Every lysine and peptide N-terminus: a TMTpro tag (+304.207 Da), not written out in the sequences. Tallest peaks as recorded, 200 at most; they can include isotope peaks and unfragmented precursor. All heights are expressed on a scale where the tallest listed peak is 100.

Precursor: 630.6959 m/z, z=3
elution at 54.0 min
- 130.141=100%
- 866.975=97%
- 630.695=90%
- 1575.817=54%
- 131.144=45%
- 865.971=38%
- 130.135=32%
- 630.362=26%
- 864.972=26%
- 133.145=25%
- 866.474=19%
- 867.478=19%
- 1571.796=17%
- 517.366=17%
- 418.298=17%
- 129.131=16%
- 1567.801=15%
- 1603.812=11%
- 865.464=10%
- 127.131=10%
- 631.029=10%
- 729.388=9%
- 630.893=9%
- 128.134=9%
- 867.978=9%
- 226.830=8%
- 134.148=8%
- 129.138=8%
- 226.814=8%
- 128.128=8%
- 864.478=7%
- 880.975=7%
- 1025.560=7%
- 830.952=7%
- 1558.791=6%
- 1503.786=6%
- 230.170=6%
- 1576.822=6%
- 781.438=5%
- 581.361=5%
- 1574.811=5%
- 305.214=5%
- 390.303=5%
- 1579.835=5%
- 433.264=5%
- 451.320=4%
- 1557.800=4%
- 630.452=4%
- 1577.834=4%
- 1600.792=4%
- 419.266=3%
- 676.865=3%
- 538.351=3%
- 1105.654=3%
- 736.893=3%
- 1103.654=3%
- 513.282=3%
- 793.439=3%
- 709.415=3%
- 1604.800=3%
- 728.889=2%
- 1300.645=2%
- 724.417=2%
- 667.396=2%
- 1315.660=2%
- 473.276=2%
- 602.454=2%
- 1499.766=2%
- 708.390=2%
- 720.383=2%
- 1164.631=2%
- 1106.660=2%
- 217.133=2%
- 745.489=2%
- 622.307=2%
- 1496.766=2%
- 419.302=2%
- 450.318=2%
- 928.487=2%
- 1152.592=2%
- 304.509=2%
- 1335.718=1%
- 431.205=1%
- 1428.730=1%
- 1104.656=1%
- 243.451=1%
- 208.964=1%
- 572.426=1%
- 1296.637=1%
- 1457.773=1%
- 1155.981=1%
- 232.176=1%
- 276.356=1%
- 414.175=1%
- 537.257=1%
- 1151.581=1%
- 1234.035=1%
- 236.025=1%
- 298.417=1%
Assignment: IYQRPFGGQ[+0.9840]SK
Confidence: 0.99
Modified residues: deamidation on Q9
Chemical formula: C74[13C]14H138N18[15N]4O23
Error: +0.1 ppm
Bond coverage: 9 of 10
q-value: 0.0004
Stretches of unproven order: P5-F6
Fragment assignments:
- 451.320: y1
- 538.351: y2
- 667.396: y3
- 724.417: y4
- 781.438: y5
- 1025.560: y7
- 513.282: y7²⁺
- 736.893: y10²⁺
- 418.298: b1
- 581.361: b2
- 709.415: b3
- 433.264: b4²⁺
- 676.865: b9²⁺
- 720.383: b10²⁺
- 1164.631: y8-NH3
- 473.276: b5-NH3²⁺
- 390.303: a1
- 630.695: parent³⁺
- 305.214: whole tag
- 127.131: reporter ion
- 128.128: reporter ion
- 128.134: reporter ion
- 129.131: reporter ion
- 129.138: reporter ion
- 130.135: reporter ion
- 130.141: reporter ion
- 131.144: reporter ion
- 133.145: reporter ion
- 134.148: reporter ion
- 419.302: b1 13C
- 631.029: parent³⁺ 13C

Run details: The digest was prepared with trypsin. Acquisition instrument: Orbitrap Fusion Lumos.